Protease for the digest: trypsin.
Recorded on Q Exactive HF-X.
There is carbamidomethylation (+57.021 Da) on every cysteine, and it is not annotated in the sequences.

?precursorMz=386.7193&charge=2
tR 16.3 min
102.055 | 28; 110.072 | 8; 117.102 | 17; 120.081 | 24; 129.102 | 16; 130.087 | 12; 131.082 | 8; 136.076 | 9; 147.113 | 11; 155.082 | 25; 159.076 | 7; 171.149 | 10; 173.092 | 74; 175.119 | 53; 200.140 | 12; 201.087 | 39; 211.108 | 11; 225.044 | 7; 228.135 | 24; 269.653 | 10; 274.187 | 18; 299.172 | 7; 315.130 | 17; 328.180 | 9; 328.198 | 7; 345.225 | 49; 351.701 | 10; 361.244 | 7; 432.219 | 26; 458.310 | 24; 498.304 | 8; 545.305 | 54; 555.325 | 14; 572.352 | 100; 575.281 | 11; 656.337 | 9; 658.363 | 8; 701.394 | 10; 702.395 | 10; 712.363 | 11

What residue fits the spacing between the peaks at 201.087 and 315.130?
A difference of 114.043 is observed; it matches asparagine (N), residue mass 114.043.

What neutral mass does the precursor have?
In daltons, 771.424, from (m/z − 1.00728) × 2.

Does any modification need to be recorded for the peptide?
Modifications to report: none.

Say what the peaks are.
175.119 y1 +R; 274.187 y2 +V; 345.225 y3 +A; 458.310 y4 +I; 572.352 y5 +N; 701.394 y6 +E; 201.087 b2 +AE; 315.130 b3 +N; 328.198 y3-NH3; 555.325 y5-NH3; 173.092 a2; 200.140 internal-NI-CO; 228.135 internal-NI; 299.172 internal-NIA; 102.055 E immonium

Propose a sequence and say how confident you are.
AENIAVR
Conf.: firm

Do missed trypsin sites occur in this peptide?
No missed sites.